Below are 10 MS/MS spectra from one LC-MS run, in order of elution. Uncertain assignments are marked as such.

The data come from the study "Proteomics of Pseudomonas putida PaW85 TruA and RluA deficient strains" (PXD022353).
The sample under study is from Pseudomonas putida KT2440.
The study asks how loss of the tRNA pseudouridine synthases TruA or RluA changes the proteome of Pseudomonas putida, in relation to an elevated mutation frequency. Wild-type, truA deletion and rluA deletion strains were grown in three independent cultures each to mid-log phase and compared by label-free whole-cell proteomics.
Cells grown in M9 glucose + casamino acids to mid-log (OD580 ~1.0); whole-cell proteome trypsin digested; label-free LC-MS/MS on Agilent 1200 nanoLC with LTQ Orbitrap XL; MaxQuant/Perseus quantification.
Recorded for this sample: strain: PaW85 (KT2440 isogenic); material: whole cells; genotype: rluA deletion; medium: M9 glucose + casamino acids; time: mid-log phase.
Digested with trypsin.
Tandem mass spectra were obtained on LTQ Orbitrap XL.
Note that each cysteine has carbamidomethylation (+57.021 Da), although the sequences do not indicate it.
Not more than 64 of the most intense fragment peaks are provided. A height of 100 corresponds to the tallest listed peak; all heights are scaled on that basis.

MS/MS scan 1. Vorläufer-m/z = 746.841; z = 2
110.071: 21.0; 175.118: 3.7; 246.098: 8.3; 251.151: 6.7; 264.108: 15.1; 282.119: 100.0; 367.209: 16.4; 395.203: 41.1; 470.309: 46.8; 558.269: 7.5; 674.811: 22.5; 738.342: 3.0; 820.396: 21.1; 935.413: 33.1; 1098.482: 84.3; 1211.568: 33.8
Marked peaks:
175.118: y1 +R
820.396: y8
935.413: y9 +D
1098.482: y10 +Y
1211.568: y11 +L
674.811: y12++ +H
282.119: b3 +GSH
395.203: b4 +L
558.269: b5 +Y
264.108: b3-H2O
367.209: a4
738.342: p-NH3++
251.151: HL internal
110.071: imm H
ID: GSHLYDTNSGNTAR
Probability correct: 0.90
Alternative assignments: none close
Calculated monoisotopic mass: 1491.6702 Da | Share of listed intensity explained: 88% | Order not fixed by the main ion series: G1-S2, T7-A13

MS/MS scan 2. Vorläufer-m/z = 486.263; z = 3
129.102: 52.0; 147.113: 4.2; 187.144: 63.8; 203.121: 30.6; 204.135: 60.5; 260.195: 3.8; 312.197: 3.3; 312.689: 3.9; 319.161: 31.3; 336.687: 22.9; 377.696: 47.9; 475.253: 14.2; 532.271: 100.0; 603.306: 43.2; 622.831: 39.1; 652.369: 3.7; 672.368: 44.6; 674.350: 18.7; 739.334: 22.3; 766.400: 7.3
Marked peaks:
147.113: y1 +K
204.135: y2 +G
319.161: y3 +D
475.253: y5 +GV
532.271: y6 +G
603.306: y7 +A
674.350: y8 +A
129.102: y1-H2O
652.369: b6-NH3
766.400: b7-NH3
ID: QAIKDINAAGGVDGK
Probability correct: 0.99
Alternative assignments: none close
Calculated monoisotopic mass: 1455.7682 Da | Share of listed intensity explained: 54% | Order not fixed by the main ion series: Q1-N7, G11-V12

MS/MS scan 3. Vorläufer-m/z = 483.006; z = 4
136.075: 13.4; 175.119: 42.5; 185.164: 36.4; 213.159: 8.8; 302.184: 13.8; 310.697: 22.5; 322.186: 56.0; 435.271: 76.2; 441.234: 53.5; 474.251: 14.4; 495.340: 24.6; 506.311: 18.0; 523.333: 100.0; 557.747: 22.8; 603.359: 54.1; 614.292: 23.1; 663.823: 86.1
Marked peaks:
175.119: y1 +R
322.186: y2 +F
435.271: y3 +I
506.311: y4 +A
603.359: y5 +P
302.184: y5++
474.251: y8++ +QTD
213.159: b2 +VL
663.823: b11++
185.164: a2
441.234: FRH internal
ID: VLEAFRHEQTDPAIFR
Probability correct: 0.85
Alternative assignments: none close
Calculated monoisotopic mass: 1927.9904 Da | Share of listed intensity explained: 69% | Order not fixed by the main ion series: V1-L2, E3-E8, Q9-D11

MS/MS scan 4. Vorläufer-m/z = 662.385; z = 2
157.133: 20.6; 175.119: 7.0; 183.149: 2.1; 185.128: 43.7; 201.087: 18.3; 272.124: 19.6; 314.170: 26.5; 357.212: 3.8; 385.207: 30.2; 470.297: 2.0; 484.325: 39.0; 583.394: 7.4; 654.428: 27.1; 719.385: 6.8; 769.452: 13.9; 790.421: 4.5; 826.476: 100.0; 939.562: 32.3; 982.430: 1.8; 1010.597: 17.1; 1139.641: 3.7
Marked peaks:
175.119: y1 +R
484.325: y4 +PLV
583.394: y5 +V
654.428: y6 +A
769.452: y7 +D
826.476: y8 +G
939.562: y9 +L
1010.597: y10 +A
1139.641: y11 +E
185.128: b2 +LA
314.170: b3 +E
385.207: b4 +A
157.133: a2
357.212: a4
201.087: AE internal
272.124: AEA internal
ID: LAEALGDAVPLVR
Probability correct: 0.99
Alternative assignments: none close
Calculated monoisotopic mass: 1322.7558 Da | Share of listed intensity explained: 96% | Order not fixed by the main ion series: L1-A2, P10-V12

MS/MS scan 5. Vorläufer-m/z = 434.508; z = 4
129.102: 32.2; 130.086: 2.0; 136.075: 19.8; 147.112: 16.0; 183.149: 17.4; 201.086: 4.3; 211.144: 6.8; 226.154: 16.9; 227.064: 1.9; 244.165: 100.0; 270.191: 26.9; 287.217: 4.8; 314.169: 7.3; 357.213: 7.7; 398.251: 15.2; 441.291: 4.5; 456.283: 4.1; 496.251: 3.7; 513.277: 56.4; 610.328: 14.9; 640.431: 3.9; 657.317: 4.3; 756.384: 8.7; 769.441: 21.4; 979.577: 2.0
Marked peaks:
147.112: y1 +K
244.165: y2 +P
270.191: b2 +RL
398.251: b3 +Q
513.277: b4 +D
610.328: b5 +P
129.102: y1-H2O
130.086: y1-NH3
226.154: y2-H2O
496.251: b4-NH3
183.149: PL-CO internal
201.086: AE internal
211.144: PL internal
314.169: LAE internal
357.213: KID internal
456.283: VKID internal
ID: RLQDPLAELVKIDPK
Probability correct: 0.90
Alternative assignments: none close
Calculated monoisotopic mass: 1734.0040 Da | Share of listed intensity explained: 82% | Order not fixed by the main ion series: R1-L2, L6-D13

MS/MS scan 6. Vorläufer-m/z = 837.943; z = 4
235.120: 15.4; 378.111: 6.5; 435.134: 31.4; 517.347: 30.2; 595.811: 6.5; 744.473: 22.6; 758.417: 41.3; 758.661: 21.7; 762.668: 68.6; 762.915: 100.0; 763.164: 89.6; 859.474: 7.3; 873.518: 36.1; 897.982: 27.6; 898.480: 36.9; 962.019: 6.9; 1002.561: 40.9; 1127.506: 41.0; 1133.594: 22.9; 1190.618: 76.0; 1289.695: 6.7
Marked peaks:
517.347: y4
744.473: y6 +NI
873.518: y7 +E
1002.561: y8 +E
1133.594: y9 +M
1190.618: y10 +G
595.811: y10++
1289.695: y11 +V
897.982: y16++
962.019: y17++ +K
762.668: y27++++
762.915: y27++++ isotope
763.164: y27++++ 2nd isotope
898.480: y16++ isotope
ID: WDPHTHPIVTELKGTVTFVGMEENITIKR
Probability correct: 0.90
Alternative assignments: none close
Calculated monoisotopic mass: 3347.7336 Da | Share of listed intensity explained: 78% | Order not fixed by the main ion series: W1-D2, P3-L12, G14-F18, N24-I25, T26-R29

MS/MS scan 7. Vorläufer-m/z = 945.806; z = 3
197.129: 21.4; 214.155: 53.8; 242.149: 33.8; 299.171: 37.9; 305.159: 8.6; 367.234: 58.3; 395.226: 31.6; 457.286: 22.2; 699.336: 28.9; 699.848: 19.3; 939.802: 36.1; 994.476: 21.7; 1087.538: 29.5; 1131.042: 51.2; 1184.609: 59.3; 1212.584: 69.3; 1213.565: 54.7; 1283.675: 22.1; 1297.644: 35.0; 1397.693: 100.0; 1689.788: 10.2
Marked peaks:
1397.693: y11
699.336: y11++
1689.788: y13 +YE
994.476: y16++ +GQL
1087.538: y18++ +SV
1131.042: y19++ +S
1212.584: y20++ +Y
1297.644: y22++ +GI
242.149: b2 +QL
299.171: b3 +G
395.226: b4-NH3
214.155: a2
939.802: p-H2O+++
197.129: PV internal
ID: QLGIYSSVGQLYEPVDKDQVMFYR
Probability correct: 0.90
Alternative assignments: none close
Calculated monoisotopic mass: 2834.3949 Da | Share of listed intensity explained: 70% | Order not fixed by the main ion series: Q1-L2, S7-V8, G9-L11, Y12-E13, P14-R24

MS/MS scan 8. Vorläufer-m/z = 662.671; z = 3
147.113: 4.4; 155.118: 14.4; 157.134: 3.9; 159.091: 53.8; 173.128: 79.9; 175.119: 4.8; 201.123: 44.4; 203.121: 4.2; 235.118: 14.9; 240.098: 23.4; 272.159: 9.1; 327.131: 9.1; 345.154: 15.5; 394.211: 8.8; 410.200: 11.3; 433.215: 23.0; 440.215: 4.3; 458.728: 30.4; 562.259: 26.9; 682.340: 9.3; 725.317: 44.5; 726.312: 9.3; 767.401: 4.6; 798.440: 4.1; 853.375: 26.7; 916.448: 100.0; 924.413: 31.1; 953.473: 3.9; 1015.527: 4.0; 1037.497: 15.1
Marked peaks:
147.113: y1 +K
682.340: y5
410.200: y6++ +H
916.448: y7 +P
458.728: y7++
1015.527: y8 +V
201.123: y2-NH3
240.098: b2-NH3
327.131: b3-NH3
440.215: b4-NH3
767.401: b8-H2O
953.473: b9-H2O
235.118: PH internal
272.159: SIA internal
345.154: TGW internal
159.091: imm W
ID: QQSIAVTGWVPHWMFAK
Probability correct: 0.90
Alternative assignments: none close
Calculated monoisotopic mass: 1984.9982 Da | Share of listed intensity explained: 54% | Order not fixed by the main ion series: Q1-W9, W13-A16

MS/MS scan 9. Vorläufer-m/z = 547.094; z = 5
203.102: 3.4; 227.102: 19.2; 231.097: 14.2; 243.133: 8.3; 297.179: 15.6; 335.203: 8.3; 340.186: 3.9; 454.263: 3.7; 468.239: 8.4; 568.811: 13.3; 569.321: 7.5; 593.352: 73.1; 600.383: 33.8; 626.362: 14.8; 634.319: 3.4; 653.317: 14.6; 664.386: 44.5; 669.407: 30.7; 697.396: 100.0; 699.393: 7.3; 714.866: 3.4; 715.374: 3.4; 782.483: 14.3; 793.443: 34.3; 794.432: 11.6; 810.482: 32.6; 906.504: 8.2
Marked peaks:
593.352: y5
297.179: y5++
664.386: y6 +A
906.504: y8 +LE
626.362: b6
697.396: b7 +A
810.482: b8 +L
669.407: a7
782.483: a8
227.102: PE internal
243.133: EL internal
340.186: LPE internal
ID: LRDALGALPELQNAM[Oxidation]SELEAPHLAR
Probability correct: 0.90
Alternative assignments: none close
Calculated monoisotopic mass: 2730.4123 Da | Share of listed intensity explained: 68% | Order not fixed by the main ion series: L1-G6, P9-E17, L18-E19, P21-R25

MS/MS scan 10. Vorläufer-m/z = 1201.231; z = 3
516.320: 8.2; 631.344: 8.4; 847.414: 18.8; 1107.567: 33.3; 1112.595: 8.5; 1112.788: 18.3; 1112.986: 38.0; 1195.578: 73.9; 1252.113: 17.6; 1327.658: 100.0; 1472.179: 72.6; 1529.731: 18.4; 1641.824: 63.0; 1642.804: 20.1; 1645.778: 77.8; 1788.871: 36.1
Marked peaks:
516.320: y4
631.344: y5 +D
847.414: y7 +TD
1107.567: y9 +FL
1327.658: y11 +GY
1641.824: y15
1788.871: y16 +F
1195.578: p-NH3+++
ID: EFFDSQRDFKNDGNLFGGSIGYFLTDDVELR
Probability correct: 0.60
Alternative assignments: none close